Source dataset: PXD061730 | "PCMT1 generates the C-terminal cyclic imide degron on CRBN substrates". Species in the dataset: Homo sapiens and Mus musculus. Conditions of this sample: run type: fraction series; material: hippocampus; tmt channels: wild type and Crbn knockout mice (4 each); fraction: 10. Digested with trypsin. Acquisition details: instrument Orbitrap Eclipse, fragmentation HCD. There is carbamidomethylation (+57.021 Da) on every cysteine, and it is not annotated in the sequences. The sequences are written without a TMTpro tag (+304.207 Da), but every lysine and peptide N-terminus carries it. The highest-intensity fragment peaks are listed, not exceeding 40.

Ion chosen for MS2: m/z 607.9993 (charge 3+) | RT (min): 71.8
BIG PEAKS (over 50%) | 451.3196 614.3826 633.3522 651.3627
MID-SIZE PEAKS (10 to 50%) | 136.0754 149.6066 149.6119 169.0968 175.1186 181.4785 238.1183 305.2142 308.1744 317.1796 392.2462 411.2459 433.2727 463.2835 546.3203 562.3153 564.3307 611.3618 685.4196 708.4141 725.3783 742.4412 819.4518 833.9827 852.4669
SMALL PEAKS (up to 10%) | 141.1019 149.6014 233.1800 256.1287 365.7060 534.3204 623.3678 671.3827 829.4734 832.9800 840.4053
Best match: SATSPASSSGAYK, very strong
Modified residues: only the fixed ones; Molecular formula: C66[13C]14H130N16[15N]4O27; Calculated monoisotopic mass: 1820.9765 Da; Mass error: -0.3 ppm; Matched intensity: 64%; Bond coverage: 10 of 12; Protein match: Rho guanine nucleotide exchange factor 33 (Arhgef33, Q8BW86); Protein positions: 687-699; Organism: Mus musculus; Order taken from the database: P5-A6
Marked peaks:
imm. Y	136.08
internal PA-CO	141.10
internal PA	169.10
internal SPA-H2O	238.12
internal SPA	256.13
tag ion	305.21
b1+	392.25
y1+	451.32
b2+	463.28
b3-H2O+	546.32
b3+	564.33
y2+	614.38
a4+	623.37
b4-H2O+	633.35
b4+	651.36
y3+	685.42
y4+	742.44
b6+	819.45
y5+	829.47